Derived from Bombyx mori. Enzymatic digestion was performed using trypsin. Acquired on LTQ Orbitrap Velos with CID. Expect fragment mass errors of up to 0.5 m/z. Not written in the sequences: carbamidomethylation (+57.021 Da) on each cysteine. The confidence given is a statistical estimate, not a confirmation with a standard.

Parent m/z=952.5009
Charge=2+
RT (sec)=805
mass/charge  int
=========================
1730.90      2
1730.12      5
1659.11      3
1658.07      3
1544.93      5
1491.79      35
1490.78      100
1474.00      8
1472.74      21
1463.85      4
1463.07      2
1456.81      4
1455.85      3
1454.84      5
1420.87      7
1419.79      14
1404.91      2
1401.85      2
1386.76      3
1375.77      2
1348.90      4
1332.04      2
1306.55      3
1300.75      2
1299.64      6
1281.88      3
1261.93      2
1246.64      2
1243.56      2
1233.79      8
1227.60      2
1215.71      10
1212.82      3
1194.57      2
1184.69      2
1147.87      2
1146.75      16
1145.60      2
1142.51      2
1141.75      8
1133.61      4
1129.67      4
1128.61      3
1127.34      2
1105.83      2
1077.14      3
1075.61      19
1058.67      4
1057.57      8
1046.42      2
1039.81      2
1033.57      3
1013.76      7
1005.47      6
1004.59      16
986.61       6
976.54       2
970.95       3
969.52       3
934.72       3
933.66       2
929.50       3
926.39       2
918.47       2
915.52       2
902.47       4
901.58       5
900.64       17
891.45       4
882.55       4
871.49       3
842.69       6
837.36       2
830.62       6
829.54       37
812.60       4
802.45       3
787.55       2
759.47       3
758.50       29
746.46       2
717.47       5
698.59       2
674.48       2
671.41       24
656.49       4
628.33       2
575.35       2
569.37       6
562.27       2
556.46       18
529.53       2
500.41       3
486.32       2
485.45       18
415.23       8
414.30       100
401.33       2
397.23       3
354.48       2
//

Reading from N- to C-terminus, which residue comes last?
R, arginine.

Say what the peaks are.
414.30  y(4)
485.45  y(5) +A
556.46  y(6) +A
671.41  y(7) +D
758.50  y(8) +S
829.54  y(9) +A
900.64  y(10) +A
1013.76  y(11) +L
1141.75  y(12) +Q
1212.82  y(13) +A
1299.64  y(14) +S
1386.76  y(15) +S
1474.00  y(16) +S
1544.93  y(17) +A
1658.07  y(18) +I
891.45  b(9)
1004.59  b(10) +L
1075.61  b(11) +A
1146.75  b(12) +A
1233.79  b(13) +S
1348.90  b(14) +D
1419.79  b(15) +A
1490.78  b(16) +A
1659.11  b(18) +PA
1730.12  b(19) +A
812.60  y(9)-NH3
882.55  y(10)-H2O
1281.88  y(14)-H2O
1456.81  y(16)-NH3
500.41  b(5)-H2O
674.48  b(7)-H2O
986.61  b(10)-H2O
1057.57  b(11)-H2O
1128.61  b(12)-H2O
1129.67  b(12)-NH3
1215.71  b(13)-H2O
1401.85  b(15)-H2O
1472.74  b(16)-H2O
415.23  y(4) isotope
486.32  y(5) isotope
759.47  y(8) isotope
830.62  y(9) isotope
901.58  y(10) isotope
1005.47  b(10) isotope
1147.87  b(12) isotope
1300.75  y(14) isotope
1420.87  b(15) isotope
1491.79  b(16) isotope

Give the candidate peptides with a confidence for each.
VFIASSSAQLAASDAAPAAR (0.99)

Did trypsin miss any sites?
There are none.

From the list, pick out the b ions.
b9, b10, b11, b12, b13, b14, b15, b16, b18 and b19.

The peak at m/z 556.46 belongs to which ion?
That's y(6) at m/z 556.46, in other words the last 6 residues (AAPAAR), charge 1+.